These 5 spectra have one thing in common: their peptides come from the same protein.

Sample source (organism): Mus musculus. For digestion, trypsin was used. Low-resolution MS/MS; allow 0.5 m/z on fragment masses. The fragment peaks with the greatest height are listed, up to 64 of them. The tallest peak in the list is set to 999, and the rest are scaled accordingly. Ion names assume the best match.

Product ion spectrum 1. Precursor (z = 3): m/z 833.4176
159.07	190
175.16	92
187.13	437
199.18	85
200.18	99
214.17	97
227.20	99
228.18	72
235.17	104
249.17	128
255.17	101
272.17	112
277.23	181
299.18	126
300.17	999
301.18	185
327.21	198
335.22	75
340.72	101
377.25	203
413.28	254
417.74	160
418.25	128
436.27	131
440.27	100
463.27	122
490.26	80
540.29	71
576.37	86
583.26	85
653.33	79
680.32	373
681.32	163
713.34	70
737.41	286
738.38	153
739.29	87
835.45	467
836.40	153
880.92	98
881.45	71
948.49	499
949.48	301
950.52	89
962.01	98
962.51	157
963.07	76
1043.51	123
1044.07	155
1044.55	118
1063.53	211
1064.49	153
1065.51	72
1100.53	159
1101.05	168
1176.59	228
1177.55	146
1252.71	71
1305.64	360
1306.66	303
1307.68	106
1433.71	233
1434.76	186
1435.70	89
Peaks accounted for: 175.16: y1, 335.22: y2, 436.27: y3, 583.26: y4, 680.32: y5, 340.72: y5(2+), 737.41: y6, 417.74: y7(2+), 948.49: y8, 1063.53: y9, 1176.59: y10, 1305.64: y11, 653.33: y11(2+), 1433.71: y12, 962.01: y16(2+), 1043.51: y17(2+), 1100.53: y18(2+), 187.13: b2, 300.17: b3, 413.28: b4, 576.37: b5, 881.45: b15(2+), 272.17: a3, 681.32: y5 isotope, 738.38: y6 isotope, 949.48: y8 isotope, 1064.49: y9 isotope, 1177.55: y10 isotope, 1306.66: y11 isotope, 1434.76: y12 isotope
Assignment: DAILYYVNLKELDNPGPFTC(+57.02)R (99%)

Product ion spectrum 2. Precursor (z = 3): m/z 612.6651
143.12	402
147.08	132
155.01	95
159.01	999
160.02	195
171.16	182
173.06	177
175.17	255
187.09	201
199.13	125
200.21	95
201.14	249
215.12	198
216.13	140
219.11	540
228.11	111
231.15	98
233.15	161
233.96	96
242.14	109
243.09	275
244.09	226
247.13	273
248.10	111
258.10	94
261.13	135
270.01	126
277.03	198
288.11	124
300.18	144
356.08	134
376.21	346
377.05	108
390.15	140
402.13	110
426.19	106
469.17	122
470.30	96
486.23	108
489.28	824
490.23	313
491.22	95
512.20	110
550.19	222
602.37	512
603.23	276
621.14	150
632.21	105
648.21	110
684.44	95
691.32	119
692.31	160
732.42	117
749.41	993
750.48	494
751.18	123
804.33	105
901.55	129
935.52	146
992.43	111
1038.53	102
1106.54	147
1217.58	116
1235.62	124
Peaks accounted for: 175.17: y1, 402.13: y3, 749.41: y6, 935.52: y7, 992.43: y8, 1106.54: y9, 247.13: b2, 376.21: b3, 901.55: b8, 732.42: y6-NH3, 219.11: a2, 489.28: y4 or b4, 602.37: y5 or b5, 1217.58: y10-NH3 or b10-NH3, 159.01: imm(W), 377.05: b3 isotope, 750.48: y6 isotope
Assignment: VFELIQNGWFLSQVR (99%)

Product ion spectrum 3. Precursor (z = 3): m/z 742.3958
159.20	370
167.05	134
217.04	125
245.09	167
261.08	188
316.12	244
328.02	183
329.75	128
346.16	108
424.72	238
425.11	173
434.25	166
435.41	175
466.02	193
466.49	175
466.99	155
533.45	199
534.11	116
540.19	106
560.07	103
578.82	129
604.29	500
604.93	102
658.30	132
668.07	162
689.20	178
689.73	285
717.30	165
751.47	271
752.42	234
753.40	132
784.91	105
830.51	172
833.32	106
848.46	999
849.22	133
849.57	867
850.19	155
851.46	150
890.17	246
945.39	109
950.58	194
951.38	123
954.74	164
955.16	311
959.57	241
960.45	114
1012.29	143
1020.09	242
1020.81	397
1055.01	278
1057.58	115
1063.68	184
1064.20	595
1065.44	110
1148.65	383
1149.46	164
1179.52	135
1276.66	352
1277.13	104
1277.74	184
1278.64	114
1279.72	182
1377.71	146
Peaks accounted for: 434.25: y4, 533.45: y5, 604.29: y6, 751.47: y7, 848.46: y8, 424.72: y8(2+), 890.17: y16(2+), 954.74: y17(2+), 1020.09: y18(2+), 1063.68: y19(2+), 1148.65: b10, 1276.66: b11, 1377.71: b12, 689.73: b12(2+), 346.16: y3-NH3, 830.51: y8-H2O, 159.20: a2, 1149.46: b10 isotope
Assignment: VSMELVREGFKTPFAVASTR (99%)

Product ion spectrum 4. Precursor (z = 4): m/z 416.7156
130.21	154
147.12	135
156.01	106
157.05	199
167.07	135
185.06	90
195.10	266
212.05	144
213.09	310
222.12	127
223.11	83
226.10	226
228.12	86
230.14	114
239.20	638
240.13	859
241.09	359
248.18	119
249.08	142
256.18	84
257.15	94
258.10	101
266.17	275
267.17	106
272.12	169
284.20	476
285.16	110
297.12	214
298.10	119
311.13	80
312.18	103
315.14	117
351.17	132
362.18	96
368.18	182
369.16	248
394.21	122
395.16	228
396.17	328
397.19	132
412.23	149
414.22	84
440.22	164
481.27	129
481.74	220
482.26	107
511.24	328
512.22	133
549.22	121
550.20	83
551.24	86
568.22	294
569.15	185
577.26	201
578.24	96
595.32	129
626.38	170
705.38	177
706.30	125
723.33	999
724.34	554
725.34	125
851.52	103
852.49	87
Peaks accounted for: 147.12: y1, 284.20: y2, 412.23: y3, 511.24: y4, 626.38: y5, 723.33: y6, 851.52: y7, 258.10: b2, 315.14: b3, 414.22: b4, 577.26: b11(2+), 266.17: y2-H2O, 394.21: y3-H2O, 705.38: y6-H2O, 240.13: b2-H2O, 297.12: b3-H2O, 396.17: b4-H2O, 230.14: a2, 512.22: y4 isotope, 724.34: y6 isotope
Assignment: QEGVDGVQKPDVQHK (99%)

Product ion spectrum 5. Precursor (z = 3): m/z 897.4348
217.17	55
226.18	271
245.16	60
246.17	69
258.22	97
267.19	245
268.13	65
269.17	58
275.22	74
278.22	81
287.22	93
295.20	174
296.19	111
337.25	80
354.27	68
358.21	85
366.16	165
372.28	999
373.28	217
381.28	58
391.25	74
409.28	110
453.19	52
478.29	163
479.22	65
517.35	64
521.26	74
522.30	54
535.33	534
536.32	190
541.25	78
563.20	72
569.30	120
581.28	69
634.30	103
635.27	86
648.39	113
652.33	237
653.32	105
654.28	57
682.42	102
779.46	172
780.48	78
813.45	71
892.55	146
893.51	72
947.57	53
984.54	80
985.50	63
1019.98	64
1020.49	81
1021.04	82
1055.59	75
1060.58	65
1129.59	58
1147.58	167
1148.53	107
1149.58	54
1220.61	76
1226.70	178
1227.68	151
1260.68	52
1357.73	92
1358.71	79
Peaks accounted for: 275.22: y2, 372.28: y3, 535.33: y4, 648.39: y5, 779.46: y6, 892.55: y7, 1226.70: y10, 1357.73: y11, 1020.49: y17(2+), 295.20: b2, 366.16: b3, 453.19: b4, 581.28: b5, 652.33: b6, 1060.58: b10, 1220.61: b11, 258.22: y2-NH3, 354.27: y3-H2O, 517.35: y4-H2O, 563.20: b5-H2O, 634.30: b6-H2O, 267.19: a2, 373.28: y3 isotope, 536.32: y4 isotope, 653.32: b6 isotope, 780.48: y6 isotope, 893.51: y7 isotope, 1227.68: y10 isotope, 1358.71: y11 isotope
Assignment: MYASQAPPTLC(+57.02)LMGNYLMIYPQK (99%)

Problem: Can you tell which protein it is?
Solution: Alpha-1B-glycoprotein (A1bg, Q19LI2).

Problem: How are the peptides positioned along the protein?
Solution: VFELIQNGWFLSQVR (57-71), QEGVDGVQKPDVQHK (166-180), MYASQAPPTLCLMGNYLMIYPQK (216-238), DAILYYVNLKELDNPGPFTCR (273-293), VSMELVREGFKTPFAVASTR (448-467).

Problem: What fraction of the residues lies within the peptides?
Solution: 18%, that is 94 of 512 residues.